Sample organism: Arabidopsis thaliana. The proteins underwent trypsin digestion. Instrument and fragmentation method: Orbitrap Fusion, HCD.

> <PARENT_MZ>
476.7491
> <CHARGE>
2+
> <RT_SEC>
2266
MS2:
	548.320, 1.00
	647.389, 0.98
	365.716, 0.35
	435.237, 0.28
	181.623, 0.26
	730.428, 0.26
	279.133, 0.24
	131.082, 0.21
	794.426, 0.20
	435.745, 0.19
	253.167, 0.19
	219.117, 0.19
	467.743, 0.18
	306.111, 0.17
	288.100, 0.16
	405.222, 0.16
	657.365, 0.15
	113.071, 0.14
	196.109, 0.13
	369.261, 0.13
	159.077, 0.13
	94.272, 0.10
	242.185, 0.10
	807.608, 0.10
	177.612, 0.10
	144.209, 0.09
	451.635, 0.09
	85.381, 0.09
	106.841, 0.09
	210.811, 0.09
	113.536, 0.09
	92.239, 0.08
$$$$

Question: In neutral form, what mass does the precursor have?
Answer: The m/z less the proton mass (1.00728), all multiplied by 2, is 951.484 Da.

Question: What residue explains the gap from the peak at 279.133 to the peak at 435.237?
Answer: Delta = 156.104; match: arginine (R) (residue mass 156.101).

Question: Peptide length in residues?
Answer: Its length is 8 residues.

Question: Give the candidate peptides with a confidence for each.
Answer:
#1 GTM[Oxidation]VIRPY, probability 99%

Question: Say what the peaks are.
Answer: 131.082 -> a2, 159.077 -> b2, 279.133 -> y2, 288.100 -> b3-H2O, 306.111 -> b3, 369.261 -> VIR internal, 435.237 -> y3, 467.743 -> precursor-H2O^2, 548.320 -> y4, 647.389 -> y5, 730.428 -> y6-CH4SO, 794.426 -> y6